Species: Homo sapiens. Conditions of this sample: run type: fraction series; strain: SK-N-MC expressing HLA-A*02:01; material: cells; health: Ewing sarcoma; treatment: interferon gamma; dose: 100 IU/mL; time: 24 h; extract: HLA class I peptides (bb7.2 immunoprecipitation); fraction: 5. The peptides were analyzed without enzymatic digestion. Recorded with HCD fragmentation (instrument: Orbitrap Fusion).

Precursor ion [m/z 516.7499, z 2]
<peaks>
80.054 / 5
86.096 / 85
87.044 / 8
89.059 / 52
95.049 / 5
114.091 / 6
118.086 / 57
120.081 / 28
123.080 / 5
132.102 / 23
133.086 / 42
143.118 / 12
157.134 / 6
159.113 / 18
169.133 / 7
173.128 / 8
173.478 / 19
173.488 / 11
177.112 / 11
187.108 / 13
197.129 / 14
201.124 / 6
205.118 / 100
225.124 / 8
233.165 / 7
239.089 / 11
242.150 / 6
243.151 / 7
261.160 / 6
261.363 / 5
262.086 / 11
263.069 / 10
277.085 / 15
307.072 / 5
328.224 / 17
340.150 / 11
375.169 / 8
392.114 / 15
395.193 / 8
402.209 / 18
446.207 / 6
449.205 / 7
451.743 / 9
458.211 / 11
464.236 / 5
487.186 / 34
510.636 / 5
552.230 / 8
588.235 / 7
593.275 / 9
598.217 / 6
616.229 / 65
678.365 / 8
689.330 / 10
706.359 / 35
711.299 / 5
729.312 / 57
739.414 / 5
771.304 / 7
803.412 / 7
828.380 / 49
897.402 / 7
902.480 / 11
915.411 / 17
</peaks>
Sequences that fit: {"[-17.0265]-QLDM[+15.9949]ELVSV": "99%"}
Modifications: cyclisation to pyroglutamate on the N-terminus and oxidation on M4
Precursor mass error: +0.7 ppm
Matched intensity: 53%
Backbone bonds with an ion: 7 of 8
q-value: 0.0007
Protein match: REST corepressor 1 (RCOR1, Q9UKL0)
Protein positions: 340-348
Measured neutral mass: 1031.485 Da
Order not fixed by the main ion series: Q1-L2
Matched peaks:
<peaks>
80.054 / 5 [unknown]
86.096 / 85 [Imm-L/I]
87.044 / 8 [unknown]
89.059 / 52 [unknown]
95.049 / 5 [unknown]
114.091 / 6 [unknown]
118.086 / 57 [y1]
120.081 / 28 [unknown]
123.080 / 5 [unknown]
132.102 / 23 [unknown]
133.086 / 42 [unknown]
143.118 / 12 [unknown]
157.134 / 6 [unknown]
159.113 / 18 [unknown]
169.133 / 7 [unknown]
173.128 / 8 [unknown]
173.478 / 19 [unknown]
173.488 / 11 [unknown]
177.112 / 11 [unknown]
187.108 / 13 [y2-H2O]
197.129 / 14 [a2]
201.124 / 6 [unknown]
205.118 / 100 [y2]
225.124 / 8 [b2]
233.165 / 7 [unknown]
239.089 / 11 [unknown]
242.150 / 6 [unknown]
243.151 / 7 [unknown]
261.160 / 6 [unknown]
261.363 / 5 [unknown]
262.086 / 11 [unknown]
263.069 / 10 [int DM[+15.9949]]
277.085 / 15 [int M[+15.9949]E]
307.072 / 5 [unknown]
328.224 / 17 [unknown]
340.150 / 11 [b3]
375.169 / 8 [unknown]
392.114 / 15 [int DM[+15.9949]E]
395.193 / 8 [unknown]
402.209 / 18 [unknown]
446.207 / 6 [unknown]
449.205 / 7 [unknown]
451.743 / 9 [unknown]
458.211 / 11 [unknown]
464.236 / 5 [unknown]
487.186 / 34 [b4]
510.636 / 5 [unknown]
552.230 / 8 [b5-CH4SO]
588.235 / 7 [a5]
593.275 / 9 [unknown]
598.217 / 6 [b5-H2O]
616.229 / 65 [b5]
678.365 / 8 [unknown]
689.330 / 10 [unknown]
706.359 / 35 [unknown]
711.299 / 5 [b6-H2O]
729.312 / 57 [b6]
739.414 / 5 [unknown]
771.304 / 7 [unknown]
803.412 / 7 [unknown]
828.380 / 49 [b7]
897.402 / 7 [b8-H2O]
902.480 / 11 [unknown]
915.411 / 17 [b8]
</peaks>
Another precursor seems to contribute: NM[+15.9949]LAFIPVL (2+), giving 132.102 (y1), 262.086 (b2), 328.224 (y3), 375.169 (b3), 446.207 (b4), 593.275 (b5), 706.359 (b6), 803.412 (b7), 902.480 (b8)